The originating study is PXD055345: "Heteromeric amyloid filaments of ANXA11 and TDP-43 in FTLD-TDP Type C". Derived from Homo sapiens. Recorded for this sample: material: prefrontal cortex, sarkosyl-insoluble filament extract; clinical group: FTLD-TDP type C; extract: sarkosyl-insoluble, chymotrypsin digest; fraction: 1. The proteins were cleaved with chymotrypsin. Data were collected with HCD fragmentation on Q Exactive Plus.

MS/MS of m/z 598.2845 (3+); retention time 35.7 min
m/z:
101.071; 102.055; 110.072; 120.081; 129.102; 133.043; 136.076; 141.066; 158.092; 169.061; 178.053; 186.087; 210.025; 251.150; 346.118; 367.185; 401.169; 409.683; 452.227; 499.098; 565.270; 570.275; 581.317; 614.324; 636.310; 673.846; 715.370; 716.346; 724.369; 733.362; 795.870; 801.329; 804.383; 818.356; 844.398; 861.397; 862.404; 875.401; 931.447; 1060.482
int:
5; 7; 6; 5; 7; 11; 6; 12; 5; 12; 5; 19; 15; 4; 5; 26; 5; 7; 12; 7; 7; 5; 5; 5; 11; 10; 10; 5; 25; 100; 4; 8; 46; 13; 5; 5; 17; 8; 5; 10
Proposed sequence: ANC(+57.02)TSRQIEPANREF (99%)
Chemical formula: C73H117N25O26S
Calculated mass: 1791.8322 Da
Mass error: -0.3 ppm
Share of listed intensity explained: 77%
Backbone bonds with an ion: 9 of 14
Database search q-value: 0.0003
Protein match: Anillin (ANLN, Q9NQW6)
Location: 1035-1049
Taxon: Homo sapiens
Neutral mass: 1791.832 Da
Residues whose order the peaks leave open: S5-Q7, N12-F15
Peak annotations: 101.071 = immonium Q; 102.055 = immonium E; 120.081 = immonium F; 133.043 = immonium C(cam); 158.092 = a2+; 169.061 = b2-NH3+; 186.087 = b2+; 346.118 = b3+; 367.185 = y6++; 401.169 = b7-NH3++; 409.683 = b7++; 565.270 = y4+; 636.310 = y5+; 673.846 = y11++; 724.369 = y12++; 733.362 = y6+; 795.870 = y13-NH3++; 801.329 = b7-NH3+; 804.383 = y13++; 818.356 = b7+; 844.398 = y7-H2O+; 861.397 = y14++; 862.404 = y7+; 931.447 = b8+; 1060.482 = b9+